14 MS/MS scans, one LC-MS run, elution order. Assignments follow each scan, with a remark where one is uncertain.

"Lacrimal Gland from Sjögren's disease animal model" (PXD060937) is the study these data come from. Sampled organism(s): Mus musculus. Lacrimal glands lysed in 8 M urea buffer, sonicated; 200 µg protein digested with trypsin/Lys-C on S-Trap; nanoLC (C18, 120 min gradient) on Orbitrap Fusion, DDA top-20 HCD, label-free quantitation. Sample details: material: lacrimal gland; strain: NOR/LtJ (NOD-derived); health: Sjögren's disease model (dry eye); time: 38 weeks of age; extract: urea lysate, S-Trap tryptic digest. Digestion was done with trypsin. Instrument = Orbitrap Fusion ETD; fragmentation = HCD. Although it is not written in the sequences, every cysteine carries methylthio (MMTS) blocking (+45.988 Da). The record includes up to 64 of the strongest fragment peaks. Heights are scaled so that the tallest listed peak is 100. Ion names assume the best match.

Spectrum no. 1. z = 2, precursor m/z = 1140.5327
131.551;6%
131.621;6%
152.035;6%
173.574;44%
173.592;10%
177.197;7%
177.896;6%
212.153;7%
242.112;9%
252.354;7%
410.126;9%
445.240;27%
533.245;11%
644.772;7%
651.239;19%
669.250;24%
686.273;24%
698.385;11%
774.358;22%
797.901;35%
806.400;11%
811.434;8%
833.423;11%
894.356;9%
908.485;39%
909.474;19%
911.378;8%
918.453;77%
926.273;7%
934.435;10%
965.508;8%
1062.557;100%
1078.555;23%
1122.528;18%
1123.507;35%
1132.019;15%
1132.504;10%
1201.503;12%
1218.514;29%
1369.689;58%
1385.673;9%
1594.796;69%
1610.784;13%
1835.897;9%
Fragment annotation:
ion	m/z
y5	445.240
y8 +GPV	698.385
y9 +P(ox)	811.434
y10 +P	908.485
y11 +G	965.508
y12 +P	1062.557
y15 +P(ox)GH	1369.689
y18 +PGA	1594.796
y18^2+	797.901
y19^2+ +A	833.423
y21 +P(ox)G	1835.897
y21^2+	918.453
b8	686.273
b11 +PGA	911.378
b14 +P(ox)GH	1218.514
b8-NH3	669.250
b11-NH3	894.356
prec-NH3^2+	1132.019
internal P(ox)GA	242.112
internal PGAP(ox)GH	533.245
Assignment: GENGSP(ox)GAPGAP(ox)GHPGPP(ox)GPVGPSGK - 40%

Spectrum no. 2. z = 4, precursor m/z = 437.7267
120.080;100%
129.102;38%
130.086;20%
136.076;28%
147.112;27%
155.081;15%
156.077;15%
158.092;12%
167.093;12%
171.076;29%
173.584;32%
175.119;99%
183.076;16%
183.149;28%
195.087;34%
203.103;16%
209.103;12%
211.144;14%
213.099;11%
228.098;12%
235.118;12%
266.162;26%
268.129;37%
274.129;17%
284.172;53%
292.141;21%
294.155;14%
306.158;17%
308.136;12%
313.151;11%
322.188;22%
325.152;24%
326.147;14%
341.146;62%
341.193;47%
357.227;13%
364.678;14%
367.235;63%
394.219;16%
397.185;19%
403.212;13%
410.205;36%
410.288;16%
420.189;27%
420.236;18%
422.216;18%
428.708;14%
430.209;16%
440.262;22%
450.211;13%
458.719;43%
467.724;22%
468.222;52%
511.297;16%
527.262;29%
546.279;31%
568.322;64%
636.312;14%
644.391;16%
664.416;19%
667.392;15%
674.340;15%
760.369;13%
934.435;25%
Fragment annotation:
ion	m/z
y1 +K	147.112
y2 +H	284.172
y3 +G	341.193
y4 +V	440.262
y5 +A	511.297
y6 +G	568.322
y7 +V	667.392
b3 +TSH	326.147
b4 +A	397.185
b5 +A	468.222
b7 +PA	636.312
b11	934.435
b11^2+	467.724
y1-H2O	129.102
y1-NH3	130.086
y2-H2O	266.162
b2-H2O	171.076
b3-H2O	308.136
b5-H2O	450.211
b10-H2O^2+	430.209
b11-H2O^2+	458.719
internal T(-h2o)SG	228.098
internal VGH	294.155
internal AAT(-h2o)S	313.151
internal PAAT(-h2o)S	410.205
imm. F	120.080
Assignment: TSHAAPAAT(-h2o)SGFVGAVGHK - 50% / TSHAAPAATS(-h2o)GFVGAVGHK - 35%
The peaks do not settle the modification site.
Protein: Peroxisomal multifunctional enzyme type 2 (Hsd17b4, P51660); Species: Mus musculus

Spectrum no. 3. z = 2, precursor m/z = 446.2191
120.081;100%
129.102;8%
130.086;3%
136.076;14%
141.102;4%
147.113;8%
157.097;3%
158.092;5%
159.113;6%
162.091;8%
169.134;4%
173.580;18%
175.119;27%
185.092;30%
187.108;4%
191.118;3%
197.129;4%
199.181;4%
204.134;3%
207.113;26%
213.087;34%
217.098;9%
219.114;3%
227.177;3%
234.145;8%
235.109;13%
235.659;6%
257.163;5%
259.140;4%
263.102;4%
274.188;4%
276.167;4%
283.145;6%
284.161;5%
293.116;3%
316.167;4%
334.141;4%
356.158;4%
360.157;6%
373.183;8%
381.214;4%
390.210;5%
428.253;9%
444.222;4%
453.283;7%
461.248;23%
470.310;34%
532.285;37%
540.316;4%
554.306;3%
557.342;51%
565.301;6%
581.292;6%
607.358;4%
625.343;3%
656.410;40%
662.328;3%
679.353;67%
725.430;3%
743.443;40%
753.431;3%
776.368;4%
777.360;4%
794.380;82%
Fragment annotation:
ion	m/z
y1 +R	175.119
y2 +T	276.167
y3 +N	390.210
y4 +A	461.248
y5 +A	532.285
y6 +F	679.353
y7 +D	794.380
b2 +PD	213.087
b3 +F	360.157
y1-NH3	158.092
y2-NH3	259.140
y3-NH3	373.183
y4-NH3	444.222
y6-NH3	662.328
y7-H2O	776.368
y7-NH3	777.360
a2	185.092
internal FA-CO	191.118
internal FA	219.114
internal DF-CO	235.109
internal DF	263.102
internal DFA	334.141
imm. F	120.081
Assignment: PDFAANTR - 99%
Protein: Lacrein (Gm1553, Q66VB7); Species: Mus musculus; Peptide ends: one end was not made by the enzyme; Order not fixed by the main ion series: none

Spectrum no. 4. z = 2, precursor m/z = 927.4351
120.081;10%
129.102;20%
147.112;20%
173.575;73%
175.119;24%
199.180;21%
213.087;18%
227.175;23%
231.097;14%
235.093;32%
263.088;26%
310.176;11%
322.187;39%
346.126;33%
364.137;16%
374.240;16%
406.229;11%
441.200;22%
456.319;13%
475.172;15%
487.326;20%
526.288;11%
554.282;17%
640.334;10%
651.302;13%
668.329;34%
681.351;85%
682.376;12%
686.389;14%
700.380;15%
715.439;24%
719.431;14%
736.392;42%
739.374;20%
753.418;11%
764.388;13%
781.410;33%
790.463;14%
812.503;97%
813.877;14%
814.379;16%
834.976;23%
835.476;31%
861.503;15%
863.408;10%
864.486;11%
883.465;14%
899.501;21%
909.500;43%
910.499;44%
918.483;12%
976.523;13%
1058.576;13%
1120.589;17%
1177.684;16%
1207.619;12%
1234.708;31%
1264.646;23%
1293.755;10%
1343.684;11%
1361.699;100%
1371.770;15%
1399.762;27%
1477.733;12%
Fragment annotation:
ion	m/z
y1 +K	147.112
y4 +TSA	406.229
y7 +SLL	719.431
y8 +A	790.463
y9 +A	861.503
y10 +D	976.523
y12 +GS	1120.589
y13 +S	1207.619
y14 +G	1264.646
y15 +P	1361.699
y15^2+	681.351
b2 +CL	263.088
b3 +T	364.137
y1-H2O	129.102
y15-H2O	1343.684
b3-H2O	346.126
b4-H2O	475.172
a2	235.093
Assignment: CLTEPGSGSDAASLLTSAK - 99%
Protein: Isobutyryl-CoA dehydrogenase, mitochondrial (Acad8, Q9D7B6); Species: Mus musculus; Peptide ends: one end was not made by the enzyme; Order not fixed by the main ion series: C1-L2, G8-S9, S13-L15, T16-A18

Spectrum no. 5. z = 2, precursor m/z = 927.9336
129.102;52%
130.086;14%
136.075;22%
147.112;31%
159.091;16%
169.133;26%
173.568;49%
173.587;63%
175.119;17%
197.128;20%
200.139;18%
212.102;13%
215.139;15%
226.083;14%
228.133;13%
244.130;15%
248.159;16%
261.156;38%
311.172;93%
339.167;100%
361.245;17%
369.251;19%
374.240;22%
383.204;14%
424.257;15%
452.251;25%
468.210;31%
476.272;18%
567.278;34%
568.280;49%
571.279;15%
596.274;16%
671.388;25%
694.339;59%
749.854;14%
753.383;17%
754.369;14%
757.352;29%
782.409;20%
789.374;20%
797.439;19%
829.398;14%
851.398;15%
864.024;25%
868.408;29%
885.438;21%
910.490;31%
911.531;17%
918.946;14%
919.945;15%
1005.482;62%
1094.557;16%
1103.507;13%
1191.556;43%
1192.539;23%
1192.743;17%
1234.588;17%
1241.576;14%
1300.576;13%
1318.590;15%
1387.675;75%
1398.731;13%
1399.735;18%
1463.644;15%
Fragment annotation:
ion	m/z
y1 +K	147.112
y2 +N	261.156
y3 +L	374.240
y6 +ESY	753.383
y7 +D	868.408
y8 +H	1005.482
y9 +W	1191.556
y9^2+	596.274
y11 +PV	1387.675
y11^2+	694.339
b3 +AN(-nh3)G	226.083
b4 +I	339.167
b5 +E	468.210
b12	1318.590
y1-H2O	129.102
y1-NH3	130.086
y2-NH3	244.130
y12-H2O^2+	749.854
b12-H2O	1300.576
b13-H2O	1463.644
a4	311.172
prec-H2O^2+	918.946
internal PV-CO	169.133
internal PV	197.128
internal LN-CO	200.139
internal LN	228.133
imm. Y	136.075
imm. W	159.091
Assignment: AN(-nh3)GIEPVWHDESYLNK - 70%

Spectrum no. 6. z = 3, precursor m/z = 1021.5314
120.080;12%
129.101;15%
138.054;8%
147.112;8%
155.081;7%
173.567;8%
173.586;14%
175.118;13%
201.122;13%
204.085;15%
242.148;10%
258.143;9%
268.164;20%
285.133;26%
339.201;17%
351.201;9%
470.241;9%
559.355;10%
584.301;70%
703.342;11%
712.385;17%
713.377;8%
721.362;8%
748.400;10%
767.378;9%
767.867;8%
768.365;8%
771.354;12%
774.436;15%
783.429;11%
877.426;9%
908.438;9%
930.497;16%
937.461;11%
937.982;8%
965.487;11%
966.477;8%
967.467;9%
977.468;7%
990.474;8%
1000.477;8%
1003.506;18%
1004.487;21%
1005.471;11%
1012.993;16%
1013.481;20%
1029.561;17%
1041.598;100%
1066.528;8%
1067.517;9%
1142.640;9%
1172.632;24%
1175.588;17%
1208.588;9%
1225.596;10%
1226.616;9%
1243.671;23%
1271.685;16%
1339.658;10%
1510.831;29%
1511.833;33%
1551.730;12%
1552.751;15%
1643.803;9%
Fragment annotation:
ion	m/z
y1 +R	175.118
y7	774.436
y10 +PAV	1041.598
y11 +M	1172.632
y12 +A	1243.671
y15 +PGL	1510.831
b9	967.467
b10 +V	1066.528
b12 +AA	1208.588
b15 +NTQ	1551.730
b14-H2O^2+	703.342
b15-H2O^2+	767.378
b15-NH3^2+	767.867
internal VAA	242.148
internal PGL	268.164
internal PGLA	339.201
internal PGLAM	470.241
imm. F	120.080
b15-NH3^2+ M+1	768.365
y15 M+1	1511.833
Assignment: FPSNSPVTHVAANTQPGLAMPAVITVTANR with an M+1 precursor - 70% / FPSNSPVTHVAAN(deam)TQPGLAMPAVITVTANR - 10% / FPSNSPVTHVAANTQ(deam)PGLAMPAVITVTANR - 5%
Protein: Lipopolysaccharide-responsive and beige-like anchor protein (Lrba, Q9ESE1); Species: Mus musculus

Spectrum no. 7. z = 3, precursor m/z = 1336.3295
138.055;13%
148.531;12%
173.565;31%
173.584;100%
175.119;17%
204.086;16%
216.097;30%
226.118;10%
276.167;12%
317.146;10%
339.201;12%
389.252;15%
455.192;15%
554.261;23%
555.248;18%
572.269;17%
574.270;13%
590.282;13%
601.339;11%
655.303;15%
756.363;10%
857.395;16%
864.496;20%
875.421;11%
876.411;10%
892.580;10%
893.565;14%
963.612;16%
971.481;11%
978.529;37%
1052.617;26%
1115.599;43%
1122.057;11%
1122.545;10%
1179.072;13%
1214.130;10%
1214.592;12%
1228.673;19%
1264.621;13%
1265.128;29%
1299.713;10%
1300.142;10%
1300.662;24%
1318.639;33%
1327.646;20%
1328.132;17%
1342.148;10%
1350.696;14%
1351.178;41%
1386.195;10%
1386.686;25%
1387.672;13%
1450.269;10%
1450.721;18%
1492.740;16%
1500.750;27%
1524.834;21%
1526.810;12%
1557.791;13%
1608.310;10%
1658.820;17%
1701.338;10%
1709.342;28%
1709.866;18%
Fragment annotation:
ion	m/z
y1 +R	175.119
y2 +T	276.167
y3 +L	389.252
y7	864.496
y8 +N	978.529
y9 +H	1115.599
y10 +L	1228.673
y11 +A	1299.713
y13 +PQ	1524.834
y20^2+	1122.057
y21^2+ +N	1179.072
y22^2+ +A	1214.592
y23^2+ +T	1265.128
y24^2+ +A	1300.662
y25^2+ +T	1351.178
y26^2+ +A	1386.686
y27^2+ +Q	1450.721
y29^2+ +IT	1557.791
y30^2+ +T	1608.310
y31^2+ +T	1658.820
y32^2+ +T	1709.342
b2 +TN	216.097
b3 +T	317.146
b6 +SSV	590.282
y15-NH3	1709.866
y25-H2O^2+	1342.148
y28-NH3^2+	1492.740
b6-H2O	572.269
b9-H2O	875.421
b9-NH3	876.411
internal PQ	226.118
Assignment: TNTSSVTTTITQATATANTANTEN(deam)SPQALHNSQFLLTR - 45% / TNTSSVTTTITQATATANTAN(deam)TENSPQALHNSQFLLTR - 35%
The peaks do not settle the modification site.

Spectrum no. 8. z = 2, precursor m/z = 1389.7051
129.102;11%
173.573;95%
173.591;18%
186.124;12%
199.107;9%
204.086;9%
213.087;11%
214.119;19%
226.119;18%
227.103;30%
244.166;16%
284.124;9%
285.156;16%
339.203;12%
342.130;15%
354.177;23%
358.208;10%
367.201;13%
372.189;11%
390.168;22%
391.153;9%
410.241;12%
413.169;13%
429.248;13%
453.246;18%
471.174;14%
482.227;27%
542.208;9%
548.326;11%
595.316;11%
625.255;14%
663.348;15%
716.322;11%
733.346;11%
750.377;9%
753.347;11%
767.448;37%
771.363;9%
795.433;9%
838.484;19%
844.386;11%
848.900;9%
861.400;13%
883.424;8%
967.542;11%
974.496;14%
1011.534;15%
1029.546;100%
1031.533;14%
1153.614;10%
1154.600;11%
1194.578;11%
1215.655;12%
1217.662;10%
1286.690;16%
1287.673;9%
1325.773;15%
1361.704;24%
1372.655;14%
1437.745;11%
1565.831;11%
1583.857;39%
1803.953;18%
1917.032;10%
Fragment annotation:
ion	m/z
y3 +GYK	367.201
y4 +N(deam)	482.227
y5 +I	595.316
y7 +SI	795.433
y9 +PH	1029.546
y11 +SV	1215.655
y12 +A	1286.690
y15 +PTV	1583.857
y17 +GY	1803.953
y18 +I	1917.032
b2 +NV	214.119
b3 +A	285.156
b4 +S	372.189
b7 +VCL	733.346
b8 +Q	861.400
b9 +I	974.496
b11 +GY	1194.578
y1-H2O	129.102
y9-H2O	1011.534
y15-H2O	1565.831
b4-H2O	354.177
b5-H2O	453.246
b7-NH3	716.322
b8-NH3	844.386
a2	186.124
internal CLQ	391.153
internal PHSII	548.326
Assignment: NVASVCLQIGYPTVASVPHSIIN(deam)GYK with an M+1 precursor - 90%
Protein: Large ribosomal subunit protein uL10 (Rplp0, P14869); Species: Mus musculus; Order not fixed by the main ion series: N1-V2, V5-L7, G10-Y11, P12-V14, S16-V17, P18-H19, S20-I21, G24-K26

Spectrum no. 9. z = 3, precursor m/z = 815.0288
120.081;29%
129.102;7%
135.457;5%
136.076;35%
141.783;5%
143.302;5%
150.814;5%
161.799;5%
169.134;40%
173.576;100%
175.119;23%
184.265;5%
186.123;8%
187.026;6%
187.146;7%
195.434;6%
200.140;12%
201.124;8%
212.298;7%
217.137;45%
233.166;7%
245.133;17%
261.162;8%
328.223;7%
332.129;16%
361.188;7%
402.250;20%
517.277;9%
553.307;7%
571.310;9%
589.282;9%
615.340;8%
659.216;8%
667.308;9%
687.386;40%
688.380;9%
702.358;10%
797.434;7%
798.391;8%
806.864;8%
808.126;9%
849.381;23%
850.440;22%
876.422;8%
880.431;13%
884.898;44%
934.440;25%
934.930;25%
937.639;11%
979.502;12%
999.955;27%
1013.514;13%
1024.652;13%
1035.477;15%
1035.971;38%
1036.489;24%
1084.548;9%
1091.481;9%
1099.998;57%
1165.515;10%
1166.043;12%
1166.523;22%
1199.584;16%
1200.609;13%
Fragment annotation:
ion	m/z
y1 +R	175.119
y3 +NI	402.250
y4 +D	517.277
y6 +GL	687.386
y7 +Y	850.440
y8 +Y	1013.514
y14^2+	849.381
y15^2+ +A	884.898
y16^2+ +V	934.440
y17^2+ +M	999.955
y18^2+ +A	1035.477
y19^2+ +E	1099.998
y20^2+ +M	1165.515
b2 +IM	245.133
y19-NH3^2+	1091.481
a2	217.137
internal MEA	332.129
imm. Y	136.076
Assignment: IMEAMVASPECLSYYGLDNIR with a sodium ion in place of a proton (+21.982 Da); the site is not settled - 90%

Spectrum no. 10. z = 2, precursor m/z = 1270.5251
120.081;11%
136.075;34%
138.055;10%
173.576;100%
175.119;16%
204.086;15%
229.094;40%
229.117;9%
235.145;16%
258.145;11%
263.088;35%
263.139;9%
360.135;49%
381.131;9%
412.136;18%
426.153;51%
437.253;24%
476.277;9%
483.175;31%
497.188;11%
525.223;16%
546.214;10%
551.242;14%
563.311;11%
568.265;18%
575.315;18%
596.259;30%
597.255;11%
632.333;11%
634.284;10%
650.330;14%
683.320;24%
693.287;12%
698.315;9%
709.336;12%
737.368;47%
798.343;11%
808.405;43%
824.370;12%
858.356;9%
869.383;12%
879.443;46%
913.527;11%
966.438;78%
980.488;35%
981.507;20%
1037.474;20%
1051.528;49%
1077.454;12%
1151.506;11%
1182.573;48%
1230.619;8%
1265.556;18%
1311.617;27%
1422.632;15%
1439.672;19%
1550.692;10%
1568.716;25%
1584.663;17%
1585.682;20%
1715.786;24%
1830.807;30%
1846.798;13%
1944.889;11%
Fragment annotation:
ion	m/z
y1 +R	175.119
y3 +YV	437.253
y5 +MD	683.320
y6 +D	798.343
y7 +A	869.383
y8 +P	966.438
y9 +A	1037.474
y10 +N	1151.506
y11 +N	1265.556
y14 +GFD	1584.663
y16 +DF	1846.798
b2 +NN	229.094
b3 +M	360.135
b4 +W	546.214
b5 +F	693.287
imm. F	120.081
imm. Y	136.075
Assignment: NNMWFDFGFDNNAPADMDYVR with an M+1 precursor - 99%
Order not fixed by the main ion series: D6-F7, G8-D10, M17-D18, Y19-V20

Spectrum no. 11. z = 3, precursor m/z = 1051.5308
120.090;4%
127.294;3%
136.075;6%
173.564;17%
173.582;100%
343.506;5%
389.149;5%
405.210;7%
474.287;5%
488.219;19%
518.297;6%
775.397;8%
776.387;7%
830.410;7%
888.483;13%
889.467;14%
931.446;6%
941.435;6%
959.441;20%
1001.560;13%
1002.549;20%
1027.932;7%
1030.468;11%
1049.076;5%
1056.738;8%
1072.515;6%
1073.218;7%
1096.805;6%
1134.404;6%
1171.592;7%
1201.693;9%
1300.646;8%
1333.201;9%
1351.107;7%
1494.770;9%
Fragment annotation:
ion	m/z
y4	405.210
y5 +L	518.297
y7 +EQ	775.397
y8 +I	888.483
y9 +I	1001.560
y11 +SI	1201.693
b5	488.219
b10	1030.468
internal GEMA	389.149
imm. Y	136.075
Assignment: VGEMAPPNAYTVTDLVEYSIIIEQLSNGK with an M+1 precursor - 70% / VGEMAPPNAYTVTDLVEYSIIIEQ(deam)LSNGK - 10%
Either deamidation, or the instrument picked a heavier isotope.

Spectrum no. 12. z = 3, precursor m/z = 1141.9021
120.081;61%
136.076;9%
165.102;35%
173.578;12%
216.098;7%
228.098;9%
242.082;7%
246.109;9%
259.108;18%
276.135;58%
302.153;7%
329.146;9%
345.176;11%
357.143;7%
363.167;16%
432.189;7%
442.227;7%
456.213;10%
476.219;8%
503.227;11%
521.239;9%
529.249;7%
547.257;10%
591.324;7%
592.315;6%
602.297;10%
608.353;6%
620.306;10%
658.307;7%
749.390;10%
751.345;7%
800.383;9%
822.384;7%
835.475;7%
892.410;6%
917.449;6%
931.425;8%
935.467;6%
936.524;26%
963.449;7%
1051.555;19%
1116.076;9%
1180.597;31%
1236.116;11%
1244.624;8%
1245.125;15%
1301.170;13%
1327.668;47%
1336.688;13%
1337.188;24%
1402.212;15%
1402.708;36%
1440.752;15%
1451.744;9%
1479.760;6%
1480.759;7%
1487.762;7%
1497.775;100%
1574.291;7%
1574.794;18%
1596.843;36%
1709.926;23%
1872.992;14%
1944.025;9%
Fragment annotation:
ion	m/z
y7	935.467
y12	1487.762
y23^2+	1327.668
y26^2+ +VQL	1497.775
y7-H2O	917.449
y28-H2O^2+	1574.794
Assignment: EQN(deam)GVQLTNSTLINPPQTPVEVQERETWSK - 55%

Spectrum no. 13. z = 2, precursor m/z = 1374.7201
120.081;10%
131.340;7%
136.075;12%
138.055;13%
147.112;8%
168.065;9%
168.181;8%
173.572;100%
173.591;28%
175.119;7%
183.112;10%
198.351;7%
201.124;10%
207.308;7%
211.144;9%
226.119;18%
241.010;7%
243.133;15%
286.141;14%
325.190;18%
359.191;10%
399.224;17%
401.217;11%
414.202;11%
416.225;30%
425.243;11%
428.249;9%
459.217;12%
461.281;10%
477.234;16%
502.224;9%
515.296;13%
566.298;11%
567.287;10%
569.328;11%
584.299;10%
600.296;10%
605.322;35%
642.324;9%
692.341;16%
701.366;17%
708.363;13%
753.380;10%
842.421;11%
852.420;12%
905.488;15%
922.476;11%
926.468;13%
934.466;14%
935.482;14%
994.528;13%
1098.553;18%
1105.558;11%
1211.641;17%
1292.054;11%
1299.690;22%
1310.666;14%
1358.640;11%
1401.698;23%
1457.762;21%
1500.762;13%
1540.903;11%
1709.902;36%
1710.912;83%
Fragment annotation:
ion	m/z
y1 +K	147.112
y5	605.322
y6 +S	692.341
y8 +EL	934.466
y15	1709.902
b3 +VAN(deam)	286.141
b6 +GLL	569.328
b10	926.468
b9-NH3	852.420
imm. F	120.081
imm. Y	136.075
Assignment: VAN(deam)GLLGDQGLPGVFVLYELSPMMVK - 85%
Protein: Endoplasmic reticulum-Golgi intermediate compartment protein 3 (Ergic3, Q9CQE7); Species: Mus musculus; Order not fixed by the main ion series: V1-N3, G4-L6, G7-G10, P12-Y18, E19-L20, P22-V25

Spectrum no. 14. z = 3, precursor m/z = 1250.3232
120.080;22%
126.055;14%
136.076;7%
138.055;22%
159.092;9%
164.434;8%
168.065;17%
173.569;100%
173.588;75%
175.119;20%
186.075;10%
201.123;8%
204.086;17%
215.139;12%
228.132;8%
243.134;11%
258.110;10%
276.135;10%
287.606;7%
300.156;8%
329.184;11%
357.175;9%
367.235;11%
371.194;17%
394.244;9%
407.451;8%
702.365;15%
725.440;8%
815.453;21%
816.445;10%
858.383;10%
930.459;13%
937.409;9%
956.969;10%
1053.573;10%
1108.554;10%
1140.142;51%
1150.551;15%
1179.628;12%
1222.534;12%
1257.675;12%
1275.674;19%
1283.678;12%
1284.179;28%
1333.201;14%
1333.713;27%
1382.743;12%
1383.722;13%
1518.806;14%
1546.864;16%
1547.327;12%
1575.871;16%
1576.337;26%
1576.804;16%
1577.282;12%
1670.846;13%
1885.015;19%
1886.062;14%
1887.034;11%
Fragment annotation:
ion	m/z
y1 +R	175.119
y5	702.365
y6 +I	815.453
y13	1670.846
y15^2+ +LE	956.969
y21^2+	1283.678
y22^2+ +V	1333.201
y23^2+ +V	1382.743
b3 +VAG	228.132
b4 +E	357.175
imm. F	120.080
imm. W	159.092
y21^2+ M+1	1284.179
y22^2+ M+1	1333.713
Assignment: VAGELEN(deam)GTIVVGQLELILEHQSQFLDIWNLNR - 75% / VAGELENGTIVVGQLELILEHQSQFLDIWNLNR with an M+1 precursor - 10%
Protein: E3 ubiquitin-protein ligase RNF213 (Rnf213, E9Q555); Species: Mus musculus